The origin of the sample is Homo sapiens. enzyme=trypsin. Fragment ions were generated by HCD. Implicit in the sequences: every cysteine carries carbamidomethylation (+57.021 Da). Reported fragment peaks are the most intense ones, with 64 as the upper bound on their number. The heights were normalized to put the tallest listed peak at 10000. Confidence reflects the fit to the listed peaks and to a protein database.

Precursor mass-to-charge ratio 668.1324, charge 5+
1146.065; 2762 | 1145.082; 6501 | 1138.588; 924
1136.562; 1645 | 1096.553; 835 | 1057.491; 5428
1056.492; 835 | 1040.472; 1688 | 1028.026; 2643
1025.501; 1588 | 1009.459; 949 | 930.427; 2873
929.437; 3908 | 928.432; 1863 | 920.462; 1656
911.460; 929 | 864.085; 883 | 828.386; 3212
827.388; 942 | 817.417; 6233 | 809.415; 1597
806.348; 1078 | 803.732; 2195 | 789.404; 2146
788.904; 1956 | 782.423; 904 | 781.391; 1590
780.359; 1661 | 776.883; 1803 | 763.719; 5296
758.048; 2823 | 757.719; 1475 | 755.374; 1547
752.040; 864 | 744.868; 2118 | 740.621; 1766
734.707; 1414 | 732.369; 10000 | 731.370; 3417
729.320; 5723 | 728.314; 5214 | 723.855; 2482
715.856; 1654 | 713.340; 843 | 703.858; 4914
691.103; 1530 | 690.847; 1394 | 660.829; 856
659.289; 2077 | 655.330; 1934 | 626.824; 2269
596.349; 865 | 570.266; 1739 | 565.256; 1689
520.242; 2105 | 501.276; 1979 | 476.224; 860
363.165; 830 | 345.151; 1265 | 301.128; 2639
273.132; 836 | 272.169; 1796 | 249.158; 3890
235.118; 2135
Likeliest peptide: NTFNTAVYHPHGLNHGLGPGPGGNHGAPHRPR, probability 90%
Modified residues: none
Formula: C146H214N52O40
Theoretical neutral mass: 3335.6310 Da
Precursor mass error: -1.6 ppm
Share of listed intensity explained: 40%
Protein match: Mucin-21 (MUC21, Q5SSG8)
Measured neutral mass: 3335.626 Da
Order taken from the database: N1-F3, N4-T5, A6-Y8, G12-H15, P21-R30, P31-R32
Explained peaks:
272.169 → y2 +PR
626.824 → y12^2
655.330 → y13^2 +G
703.858 → y14^2 +P
732.369 → y15^2 +G
788.904 → y16^2 +L
817.417 → y17^2 +G
1028.026 → y21^2
1096.553 → y22^2 +H
731.370 → y22^3
1145.082 → y23^2 +P
763.719 → y23^3
809.415 → y24^3 +H
920.462 → y27^3 +AVY
363.165 → b3 +NTF
723.855 → y15-NH3^2
1136.562 → y23-NH3^2
345.151 → b3-H2O
789.404 → y16^2 iso1